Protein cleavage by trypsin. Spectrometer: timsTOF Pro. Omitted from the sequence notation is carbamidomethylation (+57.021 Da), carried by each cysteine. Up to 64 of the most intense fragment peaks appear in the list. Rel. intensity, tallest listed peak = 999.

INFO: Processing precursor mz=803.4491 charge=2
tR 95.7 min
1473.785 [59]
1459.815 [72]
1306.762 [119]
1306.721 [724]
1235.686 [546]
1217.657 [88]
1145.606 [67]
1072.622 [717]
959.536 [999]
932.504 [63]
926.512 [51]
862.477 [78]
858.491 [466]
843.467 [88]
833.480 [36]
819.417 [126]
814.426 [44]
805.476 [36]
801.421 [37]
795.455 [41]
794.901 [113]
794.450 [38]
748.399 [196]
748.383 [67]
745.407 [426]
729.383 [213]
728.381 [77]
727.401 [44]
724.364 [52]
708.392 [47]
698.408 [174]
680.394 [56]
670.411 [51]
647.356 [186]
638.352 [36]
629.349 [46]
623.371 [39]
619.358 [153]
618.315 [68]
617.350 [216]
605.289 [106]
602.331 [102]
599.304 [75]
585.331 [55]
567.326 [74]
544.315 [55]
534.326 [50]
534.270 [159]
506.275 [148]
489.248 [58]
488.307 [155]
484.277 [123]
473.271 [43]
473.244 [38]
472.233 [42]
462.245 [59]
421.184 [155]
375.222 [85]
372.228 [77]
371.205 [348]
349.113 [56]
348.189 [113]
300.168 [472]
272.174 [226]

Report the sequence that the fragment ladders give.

Precursor at m/z 803.4491 and 2+, hence neutral mass 1604.884 Da.

y series | from C-terminus | start H2O + H+ (19.018):
y? 375.222: +356.204 = unidentified residues
y? 488.307: +113.085 = L/I
y? 617.350: +129.043 = E
y? 745.407: +128.057 = Q
y? 858.491: +113.084 = L/I
y? 959.536: +101.045 = T
y? 1072.622: +113.086 = L/I
y? 1235.686: +163.064 = Y
y? 1306.721: +71.035 = A
From the final y ion to the whole peptide (MH+): 299.17 = a gap (could be L/I + W, in either order)

With a proton (1.007) as the starting point, the b ladder from the N-terminus reads:
b2 300.168: +299.161 = a gap (could be L/I + W, in either order)
b3 371.205: +71.037 = A
b4 534.270: +163.065 = Y
b5 647.356: +113.086 = L/I
b6 748.399: +101.043 = T

Result: {299.161}AYLTLQEL{356.204}, incomplete where a mass is shown. Read L as L or I.

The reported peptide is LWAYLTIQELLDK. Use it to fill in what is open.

Gap 299.161 -> LW (299.163)
Gap 356.204 -> LDK (356.206)
Calculated mass 1604.881 Da; observed 1604.884 Da.

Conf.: 99%
Ions assigned:
375.222  y3 +LDK
488.307  y4 +L
617.350  y5 +E
745.407  y6 +Q
858.491  y7 +I
959.536  y8 +T
1072.622  y9 +L
1235.686  y10 +Y
1306.721  y11 +A
300.168  b2 +LW
371.205  b3 +A
534.270  b4 +Y
647.356  b5 +L
748.399  b6 +T
727.401  y6-H2O
728.381  y6-NH3
629.349  b5-H2O
843.467  b7-H2O
272.174  a2
506.275  a4
619.358  a5
348.189  internal-AYL
421.184  internal-WAY
484.277  internal-IQEL